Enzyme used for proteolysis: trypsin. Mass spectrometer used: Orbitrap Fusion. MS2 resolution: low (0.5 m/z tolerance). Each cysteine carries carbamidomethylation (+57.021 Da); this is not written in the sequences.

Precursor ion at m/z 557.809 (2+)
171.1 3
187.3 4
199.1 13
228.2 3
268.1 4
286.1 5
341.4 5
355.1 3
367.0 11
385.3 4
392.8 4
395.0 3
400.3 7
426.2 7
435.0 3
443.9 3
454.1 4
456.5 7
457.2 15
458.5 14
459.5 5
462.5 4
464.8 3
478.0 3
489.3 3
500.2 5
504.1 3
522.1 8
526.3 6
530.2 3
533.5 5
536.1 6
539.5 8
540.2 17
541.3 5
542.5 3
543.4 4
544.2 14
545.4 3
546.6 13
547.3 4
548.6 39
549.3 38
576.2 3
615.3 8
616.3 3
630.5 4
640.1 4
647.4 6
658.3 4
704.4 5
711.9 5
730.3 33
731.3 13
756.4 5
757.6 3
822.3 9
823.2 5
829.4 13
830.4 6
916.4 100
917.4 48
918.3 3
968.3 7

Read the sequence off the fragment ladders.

The precursor is at m/z 557.809, its charge is 2+, and its neutral mass is 1113.603 Da.

y series (read from the C-terminus; start 19.018, water plus a proton):
y? 400.3: +381.3 = unidentified residues
y? 457.2: +56.9 = G
y? 544.2: +87.0 = S
y? 615.3: +71.1 = A
y? 730.3: +115.0 = D
y? 829.4: +99.1 = V
y? 916.4: +87.0 = S
Difference between MH+ and the last y ion: 198.2 = tentatively P + T, or V + V, order unknown

b series | from N-terminus | start H+ (1.007):
b2 199.1: +198.1 = tentatively P + T, or V + V, order unknown
b? 385.3: +186.2 = tentatively W, or A + D, or E + G, or S + V, order unknown
b? 500.2: +114.9 = D
b? 658.3: +158.1 = tentatively A + S, or G + T, order unknown

Partial sequence: <198.1>SVDASG<381.3>.

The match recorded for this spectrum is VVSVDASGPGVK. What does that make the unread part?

198.1 Da is VV, whose residues add up to 198.137.
381.3 Da is PGVK, whose residues add up to 381.238.
Peptide mass: 1113.603 Da (calculated).

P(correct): 99%
Fragment ions: 400.3 (y4), 457.2 (y5 +G), 544.2 (y6 +S), 615.3 (y7 +A), 730.3 (y8 +D), 829.4 (y9 +V), 916.4 (y10 +S), 458.5 (y10++), 199.1 (b2 +VV), 385.3 (b4 +SV), 500.2 (b5 +D), 658.3 (b7 +AS), 228.2 (y2-H2O), 526.3 (y6-H2O), 268.1 (b3-H2O), 367.0 (b4-H2O), 171.1 (a2), 548.6 (precursor-H2O++), 545.4 (y6 isotope), 616.3 (y7 isotope), 731.3 (y8 isotope), 830.4 (y9 isotope), 917.4 (y10 isotope)